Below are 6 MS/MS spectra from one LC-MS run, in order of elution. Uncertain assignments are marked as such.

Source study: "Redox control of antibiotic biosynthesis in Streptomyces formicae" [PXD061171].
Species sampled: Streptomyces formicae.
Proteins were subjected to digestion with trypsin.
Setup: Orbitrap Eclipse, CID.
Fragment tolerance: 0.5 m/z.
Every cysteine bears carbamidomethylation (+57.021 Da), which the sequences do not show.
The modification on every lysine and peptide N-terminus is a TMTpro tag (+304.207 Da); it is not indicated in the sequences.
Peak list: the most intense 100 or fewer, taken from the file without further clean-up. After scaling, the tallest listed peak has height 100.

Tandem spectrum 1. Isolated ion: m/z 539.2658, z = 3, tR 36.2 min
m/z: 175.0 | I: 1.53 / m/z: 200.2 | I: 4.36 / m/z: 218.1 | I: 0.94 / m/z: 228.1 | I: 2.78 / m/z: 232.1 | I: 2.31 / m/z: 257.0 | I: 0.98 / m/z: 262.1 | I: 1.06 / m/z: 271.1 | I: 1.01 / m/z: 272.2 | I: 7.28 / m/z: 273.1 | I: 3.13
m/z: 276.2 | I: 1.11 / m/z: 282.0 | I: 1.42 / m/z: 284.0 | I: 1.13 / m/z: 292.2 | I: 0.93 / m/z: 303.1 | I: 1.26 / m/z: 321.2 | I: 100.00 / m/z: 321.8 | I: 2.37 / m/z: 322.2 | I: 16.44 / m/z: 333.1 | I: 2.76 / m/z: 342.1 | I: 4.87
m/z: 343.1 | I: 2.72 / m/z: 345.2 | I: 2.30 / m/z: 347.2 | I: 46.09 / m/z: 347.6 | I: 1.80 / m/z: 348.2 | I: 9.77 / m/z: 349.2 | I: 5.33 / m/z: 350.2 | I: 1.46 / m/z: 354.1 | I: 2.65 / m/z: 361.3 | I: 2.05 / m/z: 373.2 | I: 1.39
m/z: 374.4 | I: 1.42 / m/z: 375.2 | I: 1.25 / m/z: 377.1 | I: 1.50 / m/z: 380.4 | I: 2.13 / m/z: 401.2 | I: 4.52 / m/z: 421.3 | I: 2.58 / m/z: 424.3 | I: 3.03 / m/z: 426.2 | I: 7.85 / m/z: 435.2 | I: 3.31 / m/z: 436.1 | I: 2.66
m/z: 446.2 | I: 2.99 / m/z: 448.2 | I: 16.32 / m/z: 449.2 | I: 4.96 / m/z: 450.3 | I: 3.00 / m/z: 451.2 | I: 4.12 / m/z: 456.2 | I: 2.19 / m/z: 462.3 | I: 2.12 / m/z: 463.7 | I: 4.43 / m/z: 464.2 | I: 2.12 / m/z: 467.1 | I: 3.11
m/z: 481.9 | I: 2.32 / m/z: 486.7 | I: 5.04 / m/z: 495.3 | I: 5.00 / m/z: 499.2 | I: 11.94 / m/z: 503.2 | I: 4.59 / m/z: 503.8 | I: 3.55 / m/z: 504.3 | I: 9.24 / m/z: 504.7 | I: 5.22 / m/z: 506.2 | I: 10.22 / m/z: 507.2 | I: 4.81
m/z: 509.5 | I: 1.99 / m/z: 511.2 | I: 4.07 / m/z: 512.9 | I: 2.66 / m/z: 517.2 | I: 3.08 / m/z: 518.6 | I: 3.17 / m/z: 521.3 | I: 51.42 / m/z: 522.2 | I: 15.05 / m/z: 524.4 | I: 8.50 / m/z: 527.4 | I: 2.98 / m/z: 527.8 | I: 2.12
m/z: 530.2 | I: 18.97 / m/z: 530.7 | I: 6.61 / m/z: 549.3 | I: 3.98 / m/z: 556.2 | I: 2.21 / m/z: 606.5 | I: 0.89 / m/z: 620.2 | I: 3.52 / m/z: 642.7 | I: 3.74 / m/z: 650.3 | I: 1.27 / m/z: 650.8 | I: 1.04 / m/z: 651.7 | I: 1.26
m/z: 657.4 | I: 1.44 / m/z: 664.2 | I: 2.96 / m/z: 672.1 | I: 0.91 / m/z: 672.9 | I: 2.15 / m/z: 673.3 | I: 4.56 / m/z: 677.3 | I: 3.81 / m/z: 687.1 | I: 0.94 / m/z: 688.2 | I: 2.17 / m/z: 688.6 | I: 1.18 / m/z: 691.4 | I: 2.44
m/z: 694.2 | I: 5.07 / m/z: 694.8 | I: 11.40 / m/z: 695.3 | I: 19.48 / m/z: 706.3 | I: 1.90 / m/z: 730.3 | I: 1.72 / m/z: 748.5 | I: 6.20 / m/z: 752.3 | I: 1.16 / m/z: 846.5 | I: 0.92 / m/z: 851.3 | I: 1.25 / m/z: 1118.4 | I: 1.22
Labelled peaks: no ion series assigned
Best match: not identified

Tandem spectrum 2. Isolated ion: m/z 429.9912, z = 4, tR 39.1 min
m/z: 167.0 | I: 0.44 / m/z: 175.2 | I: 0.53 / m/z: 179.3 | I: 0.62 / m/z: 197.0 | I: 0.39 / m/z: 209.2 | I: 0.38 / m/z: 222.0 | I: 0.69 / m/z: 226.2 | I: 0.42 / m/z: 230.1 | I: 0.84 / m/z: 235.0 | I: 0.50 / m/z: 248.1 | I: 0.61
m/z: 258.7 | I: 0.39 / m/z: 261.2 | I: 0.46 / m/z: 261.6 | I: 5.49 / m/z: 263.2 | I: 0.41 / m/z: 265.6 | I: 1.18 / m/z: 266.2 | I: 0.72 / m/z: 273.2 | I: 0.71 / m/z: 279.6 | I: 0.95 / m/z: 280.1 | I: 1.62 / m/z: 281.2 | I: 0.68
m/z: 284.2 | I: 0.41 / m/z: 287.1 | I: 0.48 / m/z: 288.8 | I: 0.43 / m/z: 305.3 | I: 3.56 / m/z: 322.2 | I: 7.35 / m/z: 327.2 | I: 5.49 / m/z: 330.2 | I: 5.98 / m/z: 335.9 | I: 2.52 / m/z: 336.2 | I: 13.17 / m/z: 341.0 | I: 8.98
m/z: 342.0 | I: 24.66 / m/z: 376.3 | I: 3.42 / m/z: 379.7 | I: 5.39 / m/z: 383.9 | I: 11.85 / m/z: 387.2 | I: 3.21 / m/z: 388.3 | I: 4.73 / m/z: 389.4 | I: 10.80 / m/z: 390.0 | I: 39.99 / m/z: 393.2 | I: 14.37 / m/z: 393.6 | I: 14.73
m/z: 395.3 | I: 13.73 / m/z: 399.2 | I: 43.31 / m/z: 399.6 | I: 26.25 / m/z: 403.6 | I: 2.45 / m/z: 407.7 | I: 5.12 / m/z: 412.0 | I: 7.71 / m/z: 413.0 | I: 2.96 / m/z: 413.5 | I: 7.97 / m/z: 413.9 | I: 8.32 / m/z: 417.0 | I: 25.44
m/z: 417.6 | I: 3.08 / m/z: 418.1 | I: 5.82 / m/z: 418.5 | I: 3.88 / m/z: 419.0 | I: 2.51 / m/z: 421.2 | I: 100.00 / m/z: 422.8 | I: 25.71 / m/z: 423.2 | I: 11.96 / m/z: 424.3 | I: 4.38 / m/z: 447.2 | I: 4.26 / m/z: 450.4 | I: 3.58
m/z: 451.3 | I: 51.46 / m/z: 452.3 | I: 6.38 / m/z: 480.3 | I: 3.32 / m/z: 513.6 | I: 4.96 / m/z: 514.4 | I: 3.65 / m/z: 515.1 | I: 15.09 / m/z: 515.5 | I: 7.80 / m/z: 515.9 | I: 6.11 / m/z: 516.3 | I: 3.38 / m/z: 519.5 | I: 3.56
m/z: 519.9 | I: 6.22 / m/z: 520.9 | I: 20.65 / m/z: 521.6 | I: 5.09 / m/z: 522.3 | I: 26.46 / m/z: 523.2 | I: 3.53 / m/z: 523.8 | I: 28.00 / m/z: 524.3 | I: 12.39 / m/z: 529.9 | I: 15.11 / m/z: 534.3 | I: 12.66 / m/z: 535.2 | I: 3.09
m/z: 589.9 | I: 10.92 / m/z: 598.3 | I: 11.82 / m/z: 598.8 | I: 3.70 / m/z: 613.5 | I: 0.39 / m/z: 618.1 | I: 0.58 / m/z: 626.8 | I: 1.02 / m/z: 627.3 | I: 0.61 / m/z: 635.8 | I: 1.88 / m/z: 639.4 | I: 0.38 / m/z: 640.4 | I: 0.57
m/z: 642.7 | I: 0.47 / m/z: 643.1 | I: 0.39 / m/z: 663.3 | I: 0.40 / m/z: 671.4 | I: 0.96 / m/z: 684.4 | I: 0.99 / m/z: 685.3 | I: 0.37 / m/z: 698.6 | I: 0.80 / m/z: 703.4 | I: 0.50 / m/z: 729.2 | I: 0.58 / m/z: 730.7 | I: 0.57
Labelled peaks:
451.3  y1 +K
522.3  y2 +A
480.3  y5(2+) +WNH
523.8  y6(2+) +S
395.3  y7(3+) +H
376.3  b1 +A
447.2  b2 +A
534.3  b3 +S
336.2  b4(2+) +H
529.9  b7(2+) +SWN
598.3  b8(2+) +H
399.2  b8(3+)
520.9  b7-18(2+)
452.3  y1 iso1
523.2  y2 iso1
535.2  b3 iso1
Best match: AASHSWNHAK
P(correct): 99%
Protein: Putative lipoprotein (KY5_2470, A0A291Q7F9)
Residues whose order the peaks leave open: W6-N7

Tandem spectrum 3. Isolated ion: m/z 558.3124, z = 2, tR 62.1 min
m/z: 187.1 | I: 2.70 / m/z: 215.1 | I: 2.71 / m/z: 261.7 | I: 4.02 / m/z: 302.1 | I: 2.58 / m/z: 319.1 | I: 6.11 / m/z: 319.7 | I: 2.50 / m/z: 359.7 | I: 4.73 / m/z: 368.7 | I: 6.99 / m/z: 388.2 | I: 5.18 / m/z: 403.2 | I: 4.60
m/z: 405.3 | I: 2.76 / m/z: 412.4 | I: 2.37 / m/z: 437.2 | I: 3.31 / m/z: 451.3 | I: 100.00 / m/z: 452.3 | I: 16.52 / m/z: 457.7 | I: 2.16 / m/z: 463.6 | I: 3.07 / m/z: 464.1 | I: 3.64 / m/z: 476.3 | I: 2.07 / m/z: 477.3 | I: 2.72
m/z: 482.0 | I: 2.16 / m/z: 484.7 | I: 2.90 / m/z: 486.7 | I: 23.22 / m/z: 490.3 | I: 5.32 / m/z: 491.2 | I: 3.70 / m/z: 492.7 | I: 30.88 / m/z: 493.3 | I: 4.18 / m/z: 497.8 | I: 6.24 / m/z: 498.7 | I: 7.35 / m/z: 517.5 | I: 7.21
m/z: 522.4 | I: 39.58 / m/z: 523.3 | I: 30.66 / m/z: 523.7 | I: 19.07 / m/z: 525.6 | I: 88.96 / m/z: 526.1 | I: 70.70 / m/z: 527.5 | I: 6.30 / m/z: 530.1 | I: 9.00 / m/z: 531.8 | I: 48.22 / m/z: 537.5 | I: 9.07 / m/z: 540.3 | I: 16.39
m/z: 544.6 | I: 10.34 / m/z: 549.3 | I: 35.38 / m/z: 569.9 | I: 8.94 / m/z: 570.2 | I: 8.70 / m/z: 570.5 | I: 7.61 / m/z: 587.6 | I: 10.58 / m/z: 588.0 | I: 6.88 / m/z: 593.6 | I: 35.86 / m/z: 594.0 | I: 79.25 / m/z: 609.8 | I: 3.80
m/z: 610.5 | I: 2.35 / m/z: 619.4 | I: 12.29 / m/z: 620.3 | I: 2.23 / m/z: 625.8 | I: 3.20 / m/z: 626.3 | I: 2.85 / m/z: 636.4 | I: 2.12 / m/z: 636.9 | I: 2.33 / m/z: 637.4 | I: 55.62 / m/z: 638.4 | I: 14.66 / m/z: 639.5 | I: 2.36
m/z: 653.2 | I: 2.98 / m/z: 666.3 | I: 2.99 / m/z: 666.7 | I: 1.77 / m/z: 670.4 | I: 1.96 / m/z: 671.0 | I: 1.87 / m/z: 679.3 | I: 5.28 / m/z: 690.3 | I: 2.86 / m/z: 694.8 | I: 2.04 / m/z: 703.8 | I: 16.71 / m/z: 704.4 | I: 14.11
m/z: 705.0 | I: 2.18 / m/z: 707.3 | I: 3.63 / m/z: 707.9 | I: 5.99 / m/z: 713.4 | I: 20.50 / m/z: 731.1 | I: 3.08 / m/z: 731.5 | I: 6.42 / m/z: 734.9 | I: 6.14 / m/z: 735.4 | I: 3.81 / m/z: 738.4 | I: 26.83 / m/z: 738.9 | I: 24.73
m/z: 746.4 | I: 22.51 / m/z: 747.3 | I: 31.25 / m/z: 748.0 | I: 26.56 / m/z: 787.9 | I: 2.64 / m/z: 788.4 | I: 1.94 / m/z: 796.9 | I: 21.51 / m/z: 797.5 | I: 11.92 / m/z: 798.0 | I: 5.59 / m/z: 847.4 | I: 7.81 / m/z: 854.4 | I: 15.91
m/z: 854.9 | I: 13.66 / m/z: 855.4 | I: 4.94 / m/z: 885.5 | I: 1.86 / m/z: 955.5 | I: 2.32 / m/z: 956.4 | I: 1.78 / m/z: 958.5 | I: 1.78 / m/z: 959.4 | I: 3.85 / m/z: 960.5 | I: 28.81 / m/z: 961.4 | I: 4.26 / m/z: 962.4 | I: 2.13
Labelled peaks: no ion series assigned
Best match: no reliable match

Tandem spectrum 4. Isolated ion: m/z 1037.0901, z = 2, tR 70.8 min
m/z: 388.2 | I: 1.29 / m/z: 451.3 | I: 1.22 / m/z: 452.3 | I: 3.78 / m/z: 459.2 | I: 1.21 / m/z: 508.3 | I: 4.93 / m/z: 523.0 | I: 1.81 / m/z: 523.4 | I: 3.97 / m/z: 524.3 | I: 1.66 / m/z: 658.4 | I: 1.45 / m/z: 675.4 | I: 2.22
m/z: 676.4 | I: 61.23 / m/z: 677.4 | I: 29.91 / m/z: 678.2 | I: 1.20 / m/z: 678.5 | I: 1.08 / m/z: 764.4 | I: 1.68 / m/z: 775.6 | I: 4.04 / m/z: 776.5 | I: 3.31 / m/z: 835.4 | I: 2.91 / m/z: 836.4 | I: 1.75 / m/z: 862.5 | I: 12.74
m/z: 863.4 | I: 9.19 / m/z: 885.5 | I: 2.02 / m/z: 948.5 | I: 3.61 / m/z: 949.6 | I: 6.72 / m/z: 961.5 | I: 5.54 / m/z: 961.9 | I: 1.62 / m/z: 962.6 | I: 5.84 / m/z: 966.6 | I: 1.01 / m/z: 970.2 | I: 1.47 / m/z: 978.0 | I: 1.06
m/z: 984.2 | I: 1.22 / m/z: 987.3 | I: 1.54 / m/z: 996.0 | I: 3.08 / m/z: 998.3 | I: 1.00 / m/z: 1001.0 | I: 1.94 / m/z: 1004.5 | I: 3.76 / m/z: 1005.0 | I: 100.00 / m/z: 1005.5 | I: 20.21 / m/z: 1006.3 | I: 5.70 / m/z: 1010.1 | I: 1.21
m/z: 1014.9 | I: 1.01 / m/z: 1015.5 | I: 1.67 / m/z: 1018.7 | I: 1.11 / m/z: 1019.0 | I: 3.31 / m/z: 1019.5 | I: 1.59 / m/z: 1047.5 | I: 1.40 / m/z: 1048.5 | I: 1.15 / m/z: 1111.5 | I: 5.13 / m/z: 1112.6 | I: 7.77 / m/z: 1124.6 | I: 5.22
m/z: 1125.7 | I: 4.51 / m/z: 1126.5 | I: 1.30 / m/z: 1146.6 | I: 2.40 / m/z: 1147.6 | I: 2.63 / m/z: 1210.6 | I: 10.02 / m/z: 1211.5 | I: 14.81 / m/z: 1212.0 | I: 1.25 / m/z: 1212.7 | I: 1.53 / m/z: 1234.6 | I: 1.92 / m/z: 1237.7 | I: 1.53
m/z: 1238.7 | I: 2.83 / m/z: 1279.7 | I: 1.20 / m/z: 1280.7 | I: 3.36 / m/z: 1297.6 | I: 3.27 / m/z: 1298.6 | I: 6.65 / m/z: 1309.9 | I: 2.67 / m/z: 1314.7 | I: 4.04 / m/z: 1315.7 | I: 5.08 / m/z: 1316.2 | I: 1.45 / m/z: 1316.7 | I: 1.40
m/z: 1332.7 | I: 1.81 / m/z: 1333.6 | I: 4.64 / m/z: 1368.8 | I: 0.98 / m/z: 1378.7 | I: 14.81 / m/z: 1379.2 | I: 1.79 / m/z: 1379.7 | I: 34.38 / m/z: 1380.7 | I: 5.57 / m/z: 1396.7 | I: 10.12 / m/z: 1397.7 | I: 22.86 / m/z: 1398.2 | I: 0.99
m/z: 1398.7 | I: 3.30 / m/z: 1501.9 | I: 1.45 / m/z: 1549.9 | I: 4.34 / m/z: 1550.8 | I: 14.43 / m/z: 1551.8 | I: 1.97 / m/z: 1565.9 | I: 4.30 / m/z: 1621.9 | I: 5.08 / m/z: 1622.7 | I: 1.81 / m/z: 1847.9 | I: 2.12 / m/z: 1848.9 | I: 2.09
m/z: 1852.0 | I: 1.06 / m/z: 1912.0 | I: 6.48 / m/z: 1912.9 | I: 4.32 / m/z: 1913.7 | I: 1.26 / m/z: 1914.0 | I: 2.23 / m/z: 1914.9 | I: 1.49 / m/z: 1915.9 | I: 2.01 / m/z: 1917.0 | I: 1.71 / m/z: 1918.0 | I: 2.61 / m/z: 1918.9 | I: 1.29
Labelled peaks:
451.3  y1 +K
508.3  y2 +G
676.4  y4 +PA
862.5  y6 +SV
961.5  y7 +V
1124.6  y8 +Y
1549.9  y13
452.3  b1 +M[+15.9949]
523.4  b2 +A
835.4  b6
948.5  b7 +L
1111.5  b8 +Y
1210.6  b9 +V
1297.6  b10 +S
1396.7  b11 +V
1621.9  b14 +PAG
1378.7  b11-18
1379.7  b11-17
524.3  b2 iso1
836.4  b6 iso1
1125.7  y8 iso1
1380.7  b11-17 iso1
1622.7  b14 iso1
Best match: M[+15.9949]APGSALYVSVPAGK via the M+1 peak
P(correct): 90%
Residues whose order the peaks leave open: P3-A6, P12-A13

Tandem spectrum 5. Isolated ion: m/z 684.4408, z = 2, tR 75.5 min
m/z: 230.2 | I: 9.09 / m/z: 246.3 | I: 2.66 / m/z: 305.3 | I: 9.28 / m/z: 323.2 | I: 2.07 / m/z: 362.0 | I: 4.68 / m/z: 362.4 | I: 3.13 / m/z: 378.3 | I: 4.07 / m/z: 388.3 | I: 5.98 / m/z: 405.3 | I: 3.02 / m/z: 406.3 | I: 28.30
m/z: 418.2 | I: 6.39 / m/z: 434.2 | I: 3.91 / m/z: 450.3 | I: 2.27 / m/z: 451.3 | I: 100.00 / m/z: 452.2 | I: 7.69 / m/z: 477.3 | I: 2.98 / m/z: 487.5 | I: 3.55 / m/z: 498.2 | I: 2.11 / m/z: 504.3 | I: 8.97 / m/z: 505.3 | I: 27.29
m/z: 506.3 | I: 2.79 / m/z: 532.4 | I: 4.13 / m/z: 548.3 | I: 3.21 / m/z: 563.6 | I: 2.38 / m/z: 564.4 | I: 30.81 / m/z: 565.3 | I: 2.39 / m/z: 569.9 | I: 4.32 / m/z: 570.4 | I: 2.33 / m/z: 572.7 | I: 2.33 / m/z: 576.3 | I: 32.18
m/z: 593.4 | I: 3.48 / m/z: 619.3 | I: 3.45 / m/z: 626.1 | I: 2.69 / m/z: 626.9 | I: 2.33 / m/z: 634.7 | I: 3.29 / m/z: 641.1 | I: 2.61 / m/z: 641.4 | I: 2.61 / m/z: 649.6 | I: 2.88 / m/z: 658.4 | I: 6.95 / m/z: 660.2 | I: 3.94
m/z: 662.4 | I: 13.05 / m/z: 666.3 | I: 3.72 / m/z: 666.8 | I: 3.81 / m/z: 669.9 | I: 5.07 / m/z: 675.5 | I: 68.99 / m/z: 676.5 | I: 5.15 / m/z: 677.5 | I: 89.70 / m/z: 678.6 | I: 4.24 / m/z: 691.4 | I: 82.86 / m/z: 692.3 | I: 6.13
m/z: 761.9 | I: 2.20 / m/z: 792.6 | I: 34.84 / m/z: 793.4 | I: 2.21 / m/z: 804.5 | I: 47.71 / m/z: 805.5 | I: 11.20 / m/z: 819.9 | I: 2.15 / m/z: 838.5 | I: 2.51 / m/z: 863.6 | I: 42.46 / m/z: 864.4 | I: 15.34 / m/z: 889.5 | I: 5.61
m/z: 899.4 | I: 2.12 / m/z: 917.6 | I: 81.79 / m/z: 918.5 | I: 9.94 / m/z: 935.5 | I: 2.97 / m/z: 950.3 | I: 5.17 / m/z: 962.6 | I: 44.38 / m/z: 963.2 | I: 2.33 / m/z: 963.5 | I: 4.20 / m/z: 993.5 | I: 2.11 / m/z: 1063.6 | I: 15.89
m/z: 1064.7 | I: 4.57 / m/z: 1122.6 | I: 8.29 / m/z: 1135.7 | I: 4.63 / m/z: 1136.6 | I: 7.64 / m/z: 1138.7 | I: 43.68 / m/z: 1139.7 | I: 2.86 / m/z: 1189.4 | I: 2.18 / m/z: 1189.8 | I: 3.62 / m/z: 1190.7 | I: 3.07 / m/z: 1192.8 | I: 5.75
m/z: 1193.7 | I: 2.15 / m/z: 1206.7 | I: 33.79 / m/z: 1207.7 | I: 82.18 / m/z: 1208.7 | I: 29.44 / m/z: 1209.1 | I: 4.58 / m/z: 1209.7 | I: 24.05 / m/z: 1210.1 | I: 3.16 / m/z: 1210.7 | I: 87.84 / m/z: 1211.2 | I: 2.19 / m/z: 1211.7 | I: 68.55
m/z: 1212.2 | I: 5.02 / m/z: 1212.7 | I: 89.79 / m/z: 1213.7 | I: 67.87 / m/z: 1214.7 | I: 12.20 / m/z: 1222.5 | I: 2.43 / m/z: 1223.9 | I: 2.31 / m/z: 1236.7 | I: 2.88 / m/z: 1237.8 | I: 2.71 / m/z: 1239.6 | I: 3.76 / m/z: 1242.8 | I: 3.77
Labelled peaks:
451.3  y1 +K
564.4  y2 +I
677.5  y3 +L
792.6  y4 +D
863.6  y5 +A
962.6  y6 +V
406.3  b1 +T
505.3  b2 +V
576.3  b3 +A
691.4  b4 +D
804.5  b5 +L
917.6  b6 +I
378.3  a1
477.3  a2
548.3  a3
675.5  precursor-18(2+)
452.2  y1 iso1
506.3  b2 iso1
565.3  y2 iso1
678.6  y3 iso1
692.3  b4 iso1
793.4  y4 iso1
805.5  b5 iso1
918.5  b6 iso1
Best match: TVADLIK
P(correct): 90%
Residues whose order the peaks leave open: none

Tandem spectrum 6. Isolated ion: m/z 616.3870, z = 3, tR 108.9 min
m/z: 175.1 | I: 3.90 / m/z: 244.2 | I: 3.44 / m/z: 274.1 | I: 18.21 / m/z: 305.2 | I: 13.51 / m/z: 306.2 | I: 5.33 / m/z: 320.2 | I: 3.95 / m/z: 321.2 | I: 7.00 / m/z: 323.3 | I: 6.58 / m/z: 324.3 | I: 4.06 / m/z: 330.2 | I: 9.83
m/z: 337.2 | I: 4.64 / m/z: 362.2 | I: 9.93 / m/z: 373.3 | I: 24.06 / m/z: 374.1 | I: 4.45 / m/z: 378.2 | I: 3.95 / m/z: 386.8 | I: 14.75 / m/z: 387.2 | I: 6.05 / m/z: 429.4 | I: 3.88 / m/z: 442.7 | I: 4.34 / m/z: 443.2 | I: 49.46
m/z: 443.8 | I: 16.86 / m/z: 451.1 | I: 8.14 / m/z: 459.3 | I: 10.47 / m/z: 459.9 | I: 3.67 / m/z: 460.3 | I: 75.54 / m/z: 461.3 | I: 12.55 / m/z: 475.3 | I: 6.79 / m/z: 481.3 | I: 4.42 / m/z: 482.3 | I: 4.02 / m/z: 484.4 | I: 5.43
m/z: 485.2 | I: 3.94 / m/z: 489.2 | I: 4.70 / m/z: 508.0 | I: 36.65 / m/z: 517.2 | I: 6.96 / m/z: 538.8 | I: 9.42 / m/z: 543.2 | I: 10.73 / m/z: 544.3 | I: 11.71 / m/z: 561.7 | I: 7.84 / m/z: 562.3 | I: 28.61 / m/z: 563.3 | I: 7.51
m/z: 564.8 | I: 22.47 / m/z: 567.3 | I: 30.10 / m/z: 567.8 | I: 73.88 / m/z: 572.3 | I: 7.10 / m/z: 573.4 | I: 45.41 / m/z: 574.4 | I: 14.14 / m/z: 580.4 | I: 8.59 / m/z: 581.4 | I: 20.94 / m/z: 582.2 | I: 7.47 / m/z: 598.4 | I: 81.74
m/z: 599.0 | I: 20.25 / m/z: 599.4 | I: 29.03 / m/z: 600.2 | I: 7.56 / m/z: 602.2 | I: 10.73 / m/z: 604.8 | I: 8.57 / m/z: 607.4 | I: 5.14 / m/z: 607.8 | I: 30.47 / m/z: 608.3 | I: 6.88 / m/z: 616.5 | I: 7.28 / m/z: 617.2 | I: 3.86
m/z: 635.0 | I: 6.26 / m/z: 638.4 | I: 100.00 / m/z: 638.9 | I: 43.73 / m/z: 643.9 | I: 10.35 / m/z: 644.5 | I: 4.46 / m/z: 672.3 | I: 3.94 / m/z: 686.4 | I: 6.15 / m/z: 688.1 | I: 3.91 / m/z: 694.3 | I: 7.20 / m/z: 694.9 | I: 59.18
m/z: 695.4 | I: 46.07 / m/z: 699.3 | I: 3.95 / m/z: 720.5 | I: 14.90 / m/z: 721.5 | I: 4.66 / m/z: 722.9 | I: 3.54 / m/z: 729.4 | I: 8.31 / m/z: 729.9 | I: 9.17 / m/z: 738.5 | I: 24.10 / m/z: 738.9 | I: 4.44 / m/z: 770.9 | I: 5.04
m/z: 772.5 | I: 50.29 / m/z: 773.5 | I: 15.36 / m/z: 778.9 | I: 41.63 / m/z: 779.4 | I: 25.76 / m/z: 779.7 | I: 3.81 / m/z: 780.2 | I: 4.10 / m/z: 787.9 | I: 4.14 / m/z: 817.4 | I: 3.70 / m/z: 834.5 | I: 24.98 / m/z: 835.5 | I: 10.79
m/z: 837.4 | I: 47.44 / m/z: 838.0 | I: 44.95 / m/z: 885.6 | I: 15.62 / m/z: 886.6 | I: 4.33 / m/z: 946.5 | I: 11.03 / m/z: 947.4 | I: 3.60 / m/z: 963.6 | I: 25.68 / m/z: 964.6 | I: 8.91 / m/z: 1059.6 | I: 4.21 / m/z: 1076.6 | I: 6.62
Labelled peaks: no ion series assigned
Best match: no reliable match